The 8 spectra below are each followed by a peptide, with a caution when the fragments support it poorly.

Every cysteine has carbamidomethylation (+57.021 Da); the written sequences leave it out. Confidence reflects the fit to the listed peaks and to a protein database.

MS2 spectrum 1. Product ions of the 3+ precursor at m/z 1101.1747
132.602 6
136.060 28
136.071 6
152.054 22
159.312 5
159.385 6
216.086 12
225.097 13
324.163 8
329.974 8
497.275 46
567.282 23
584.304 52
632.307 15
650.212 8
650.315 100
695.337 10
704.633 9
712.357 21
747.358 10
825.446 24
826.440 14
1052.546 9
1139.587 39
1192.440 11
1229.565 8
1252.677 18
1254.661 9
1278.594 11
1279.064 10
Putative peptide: no confident match

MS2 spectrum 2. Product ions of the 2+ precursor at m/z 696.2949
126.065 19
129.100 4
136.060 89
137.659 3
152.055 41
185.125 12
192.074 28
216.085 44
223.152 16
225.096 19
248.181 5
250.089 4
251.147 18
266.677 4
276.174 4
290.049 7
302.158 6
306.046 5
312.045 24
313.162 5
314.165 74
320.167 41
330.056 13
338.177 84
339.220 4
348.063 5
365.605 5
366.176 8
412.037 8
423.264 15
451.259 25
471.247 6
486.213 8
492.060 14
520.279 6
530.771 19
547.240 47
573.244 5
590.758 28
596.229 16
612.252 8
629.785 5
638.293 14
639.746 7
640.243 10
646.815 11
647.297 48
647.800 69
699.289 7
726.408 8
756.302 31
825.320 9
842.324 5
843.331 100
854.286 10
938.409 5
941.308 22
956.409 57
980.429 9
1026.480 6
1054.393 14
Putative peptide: ISHLSGSGS(+79.97)GDER(+10.01)
Confidence: 0.50
Other contenders: ISHLSGS(+79.97)GSGDER(+10.01) 0.50
These differ only in where the modification sits.
Protein: RNA-binding protein 15 (RBM15, Q96T37)
Assignments, assuming the first: y1+ (185.125), y2+ (314.165), y4+ (486.213), y8+ (854.286), y9+ (941.308), y10+ (1054.393), y11++ (596.229), y12++ (639.746), b3+ (338.177), b4+ (451.259), y6-H3PO4+ (612.252), y7-H3PO4+ (699.289), y8-H3PO4+ (756.302), y9-H3PO4+ (843.331), y10-H3PO4+ (956.409), y11-H3PO4++ (547.240), y12-H3PO4++ (590.758), b3-H2O+ (320.167), b5-H2O+ (520.279), b11-H3PO4+ (980.429), a4+ (423.264), precursor-H3PO4++ (647.297), HL-CO internal (223.152), SH internal (225.096), HL internal (251.147), y12++ M+1 (640.243), precursor-H3PO4++ M+1 (647.800)

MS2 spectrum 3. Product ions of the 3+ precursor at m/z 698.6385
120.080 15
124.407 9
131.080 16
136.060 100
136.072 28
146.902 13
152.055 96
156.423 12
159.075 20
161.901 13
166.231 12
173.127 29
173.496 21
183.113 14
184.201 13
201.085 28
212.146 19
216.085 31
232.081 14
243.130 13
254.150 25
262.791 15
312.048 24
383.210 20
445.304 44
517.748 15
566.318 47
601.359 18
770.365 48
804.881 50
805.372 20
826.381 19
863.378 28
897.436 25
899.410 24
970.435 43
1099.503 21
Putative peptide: unknown

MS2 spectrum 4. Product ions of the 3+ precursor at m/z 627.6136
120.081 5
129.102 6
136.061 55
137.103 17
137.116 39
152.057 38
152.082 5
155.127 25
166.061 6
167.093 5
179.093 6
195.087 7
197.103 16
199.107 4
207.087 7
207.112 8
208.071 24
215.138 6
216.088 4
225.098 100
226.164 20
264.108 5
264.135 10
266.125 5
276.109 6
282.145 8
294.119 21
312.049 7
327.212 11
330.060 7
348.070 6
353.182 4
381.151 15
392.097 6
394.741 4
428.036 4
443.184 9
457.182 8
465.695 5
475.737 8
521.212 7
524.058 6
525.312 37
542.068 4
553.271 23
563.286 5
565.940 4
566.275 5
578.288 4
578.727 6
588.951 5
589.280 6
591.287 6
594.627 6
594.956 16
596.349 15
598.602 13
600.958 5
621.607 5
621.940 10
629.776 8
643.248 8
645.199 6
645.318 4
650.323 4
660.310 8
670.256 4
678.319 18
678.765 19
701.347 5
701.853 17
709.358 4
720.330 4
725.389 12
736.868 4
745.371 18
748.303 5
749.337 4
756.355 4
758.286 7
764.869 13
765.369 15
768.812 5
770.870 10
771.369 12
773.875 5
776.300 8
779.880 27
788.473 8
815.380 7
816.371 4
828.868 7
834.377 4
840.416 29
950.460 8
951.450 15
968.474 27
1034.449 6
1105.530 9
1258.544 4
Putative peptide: SHS(+79.97)SPSLHQDEAPTTAK(+8.01)
Confidence: 0.95
Other contenders: SHSS(+79.97)PSLHQDEAPTTAK(+8.01) 0.05
These differ only in where the modification sits.
Cleavages seen: 13 of 16
Protein: PH and SEC7 domain-containing protein 4 (PSD4, Q8NDX1)
Residues the ladder does not order: P5-L7, P13-T14
Assignments, assuming the first: y1+ (155.127), y2+ (226.164), y3+ (327.212), y5+ (525.312), y6+ (596.349), y7+ (725.389), y8+ (840.416), y9+ (968.474), y10+ (1105.530), y10++ (553.271), y13++ (701.853), y14++ (745.371), y15++ (828.868), y16+++ (598.602), b2+ (225.098), b3+ (392.097), b7+ (776.300), b8++ (457.182), b9++ (521.212), b10++ (578.727), b11++ (643.248), b12++ (678.765), y1-H2O+ (137.116), y9-H2O+ (950.460), y9-NH3+ (951.450), y9-H2O++ (475.737), y14-NH3++ (736.868), y15-H3PO4++ (779.880), b2-H2O+ (207.087), b3-H3PO4+ (294.119), b4-H3PO4+ (381.151), b6-H2O+ (645.199), b7-H3PO4+ (678.319), b7-H2O+ (758.286), b8-H3PO4+ (815.380), b12-H3PO4+ (1258.544), b12-H3PO4++ (629.776), b12-NH3++ (670.256), b14-H2O++ (768.812), a2+ (197.103), a7+ (748.303), precursor-H3PO4+++ (594.956), precursor-H2O+++ (621.607), precursor-NH3+++ (621.940), PT internal (199.107), HQ internal (266.125), PSLHQ internal (563.286), b8-H3PO4+ M+1 (816.371)

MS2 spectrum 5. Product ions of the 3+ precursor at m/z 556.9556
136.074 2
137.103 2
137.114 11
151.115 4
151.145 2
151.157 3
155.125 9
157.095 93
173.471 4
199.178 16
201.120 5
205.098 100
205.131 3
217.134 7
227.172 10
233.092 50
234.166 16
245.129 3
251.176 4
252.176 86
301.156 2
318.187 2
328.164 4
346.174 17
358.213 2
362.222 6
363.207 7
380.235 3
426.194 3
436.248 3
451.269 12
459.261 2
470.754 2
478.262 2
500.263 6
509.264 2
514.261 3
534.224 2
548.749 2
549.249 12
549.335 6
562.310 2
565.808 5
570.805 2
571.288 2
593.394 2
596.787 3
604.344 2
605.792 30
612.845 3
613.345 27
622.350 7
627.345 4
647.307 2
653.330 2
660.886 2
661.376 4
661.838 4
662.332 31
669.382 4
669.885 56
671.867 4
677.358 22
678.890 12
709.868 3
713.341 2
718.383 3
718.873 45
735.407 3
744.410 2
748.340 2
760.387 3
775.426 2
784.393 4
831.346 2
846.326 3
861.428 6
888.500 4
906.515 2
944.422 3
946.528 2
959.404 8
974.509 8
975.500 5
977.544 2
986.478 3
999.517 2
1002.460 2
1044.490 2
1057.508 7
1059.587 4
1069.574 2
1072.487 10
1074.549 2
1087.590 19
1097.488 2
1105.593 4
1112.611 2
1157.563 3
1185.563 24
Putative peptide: TMLLLSR(+10.01)S(+79.97)PEAQPK(+8.01)
Confidence: 0.85
Other contenders: TMLLLS(+79.97)R(+10.01)SPEAQPK(+8.01) 0.15
These differ only in where the modification sits.
Cleavages seen: 10 of 13
Protein: Double-stranded RNA-specific adenosine deaminase (ADAR, P55265)
Residues the ladder does not order: S6-S8, P9-E10
Assignments, assuming the first: y1+ (155.125), y2+ (252.176), y3+ (380.235), y4+ (451.269), y6+ (677.358), y9+ (1097.488), y9++ (549.249), y10++ (605.792), y11++ (662.332), y12++ (718.873), y13++ (784.393), b2+ (233.092), b3+ (346.174), b4+ (459.261), y1-H2O+ (137.114), y2-H2O+ (234.166), y3-H2O+ (362.222), y3-NH3+ (363.207), y9-H3PO4+ (999.517), y9-H3PO4++ (500.263), y10-H3PO4+ (1112.611), y10-H2O++ (596.787), y11-H3PO4++ (613.345), y11-H2O++ (653.330), y12-H3PO4++ (669.885), y12-H2O++ (709.868), y13-H3PO4++ (735.407), b3-H2O+ (328.164), b9-NH3+ (1072.487), a2+ (205.098), LL-CO internal (199.178), LS internal (201.120), ML-CO internal (217.134), LL internal (227.172), ML internal (245.129), MLL internal (358.213), PEAQ internal (426.194), LSR(+10.01)S(+79.97) internal (534.224)

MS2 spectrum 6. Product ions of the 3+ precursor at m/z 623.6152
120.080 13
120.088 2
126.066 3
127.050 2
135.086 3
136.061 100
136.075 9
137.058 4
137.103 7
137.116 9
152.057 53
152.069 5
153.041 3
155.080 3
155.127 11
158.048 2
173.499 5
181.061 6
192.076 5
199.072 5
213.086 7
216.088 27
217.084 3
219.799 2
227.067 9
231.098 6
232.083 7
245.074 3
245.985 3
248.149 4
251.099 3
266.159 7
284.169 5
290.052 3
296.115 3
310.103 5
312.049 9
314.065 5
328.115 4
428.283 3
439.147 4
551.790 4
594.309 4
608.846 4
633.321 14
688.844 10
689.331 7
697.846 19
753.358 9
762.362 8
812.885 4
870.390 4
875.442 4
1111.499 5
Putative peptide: EDTEEYNLR(+10.01)DYFEK(+8.01)
Confidence: 0.99
Cleavages seen: 10 of 13
Protein: Heterogeneous nuclear ribonucleoprotein A3 (HNRNPA3, P51991)
Residues the ladder does not order: N7-L8, R9-D10, Y11-F12
Assignments: y1+ (155.127), y2+ (284.169), y4+ (594.309), y6+ (875.442), y8++ (551.790), y9++ (633.321), y10++ (697.846), y11++ (762.362), y12++ (812.885), y13++ (870.390), b2+ (245.074), y1-H2O+ (137.116), y2-H2O+ (266.159), y10-H2O++ (688.844), y10-NH3++ (689.331), y11-H2O++ (753.358), b2-H2O+ (227.067), b3-H2O+ (328.115), a2+ (217.084), imm. F (120.080), imm. Y (136.075)

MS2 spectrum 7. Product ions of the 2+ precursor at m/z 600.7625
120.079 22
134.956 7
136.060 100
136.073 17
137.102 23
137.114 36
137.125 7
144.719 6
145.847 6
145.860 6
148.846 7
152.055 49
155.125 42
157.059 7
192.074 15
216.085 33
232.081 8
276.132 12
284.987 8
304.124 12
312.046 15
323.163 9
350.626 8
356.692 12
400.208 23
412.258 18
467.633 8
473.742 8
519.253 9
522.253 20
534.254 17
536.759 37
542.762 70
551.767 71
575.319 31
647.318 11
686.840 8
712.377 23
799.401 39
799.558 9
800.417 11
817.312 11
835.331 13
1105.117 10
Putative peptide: S(+79.97)SFSHYSGLK(+8.01)
Confidence: 0.60
Other contenders: SS(+79.97)FSHYSGLK(+8.01) 0.40
These differ only in where the modification sits.
Protein: SERPINE1 mRNA-binding protein 1 (SERBP1, Q8NC51)
Assignments, assuming the first: y1+ (155.125), y4+ (412.258), y5+ (575.319), y6+ (712.377), y6++ (356.692), y7+ (799.401), y7++ (400.208), y8++ (473.742), y1-H2O+ (137.114), b2-H3PO4+ (157.059), b3-H3PO4+ (304.124), b8-H3PO4+ (835.331), precursor-H3PO4++ (551.767), imm. F (120.079), imm. Y (136.073), y7+ M+1 (800.417)

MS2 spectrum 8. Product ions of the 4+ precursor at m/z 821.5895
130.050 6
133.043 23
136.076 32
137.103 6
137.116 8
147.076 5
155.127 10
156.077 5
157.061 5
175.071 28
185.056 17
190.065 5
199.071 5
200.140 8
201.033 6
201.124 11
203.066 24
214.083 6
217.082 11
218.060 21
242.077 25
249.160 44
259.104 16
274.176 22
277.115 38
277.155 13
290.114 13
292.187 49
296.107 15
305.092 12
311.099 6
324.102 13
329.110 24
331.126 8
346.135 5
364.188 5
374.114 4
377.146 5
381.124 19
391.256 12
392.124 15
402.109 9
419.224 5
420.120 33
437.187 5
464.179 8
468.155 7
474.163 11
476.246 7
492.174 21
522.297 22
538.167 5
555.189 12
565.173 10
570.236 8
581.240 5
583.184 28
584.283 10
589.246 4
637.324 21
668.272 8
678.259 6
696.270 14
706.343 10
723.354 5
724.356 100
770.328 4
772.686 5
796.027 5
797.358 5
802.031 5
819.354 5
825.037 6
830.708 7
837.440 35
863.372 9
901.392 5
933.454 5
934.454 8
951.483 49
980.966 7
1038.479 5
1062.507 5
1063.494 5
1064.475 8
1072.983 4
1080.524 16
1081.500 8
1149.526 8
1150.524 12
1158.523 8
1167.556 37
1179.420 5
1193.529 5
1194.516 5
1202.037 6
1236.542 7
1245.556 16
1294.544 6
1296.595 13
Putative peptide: DSGCYISSGNS(+79.97)DNGK(+8.01)EDLESENLSDMVHK(+8.01)
Confidence: 0.90
Other contenders: DSGCYISS(+79.97)GNSDNGK(+8.01)EDLESENLSDMVHK(+8.01) 0.10
These differ only in where the modification sits.
Cleavages seen: 17 of 28
Protein: SAM domain-containing protein SAMSN-1 (SAMSN1, Q9NSI8)
Residues the ladder does not order: D1-S2, G3-C4, S7-S11, N13-L18
Assignments, assuming the first: y1+ (155.127), y2+ (292.187), y3+ (391.256), y4+ (522.297), y5+ (637.324), y6+ (724.356), y7+ (837.440), y7++ (419.224), y8+ (951.483), y8++ (476.246), y9+ (1080.524), y10+ (1167.556), y10++ (584.283), y11+ (1296.595), y17++ (980.966), y18++ (1038.479), y23++ (1294.544), y23+++ (863.372), b2+ (203.066), b4+ (420.120), b5+ (583.184), b6+ (696.270), y1-H2O+ (137.116), y2-H2O+ (274.176), y6-H2O+ (706.343), y8-NH3+ (934.454), y9-H2O+ (1062.507), y9-NH3+ (1063.494), y10-NH3+ (1150.524), y19-H3PO4++ (1072.983), y21-H3PO4++ (1158.523), y22-H3PO4++ (1202.037), y23-H3PO4++ (1245.556), b2-H2O+ (185.056), b3-H2O+ (242.077), b4-H2O+ (402.109), b5-H2O+ (565.173), b6-H2O+ (678.259), a2+ (175.071), a4+ (392.124), a5+ (555.189), a6+ (668.272), GC-CO internal (190.065), ES-H2O internal (199.071), IS internal (201.124), ES internal (217.082), GC internal (218.060), YI-CO internal (249.160), SGN internal (259.104), YI internal (277.155), CY-CO internal (296.107), SGC internal (305.092), CY internal (324.102), SEN internal (331.126), SSGN internal (346.135), YIS internal (364.188), GCY internal (381.124), CYI internal (437.187), SGCY internal (468.155), imm. C(cam) (133.043), imm. Y (136.076)

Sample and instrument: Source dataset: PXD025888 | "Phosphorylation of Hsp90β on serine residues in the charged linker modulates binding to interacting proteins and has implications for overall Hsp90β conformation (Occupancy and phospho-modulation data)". The sample comes from Homo sapiens. Measurements were performed with Orbitrap Fusion as the instrument.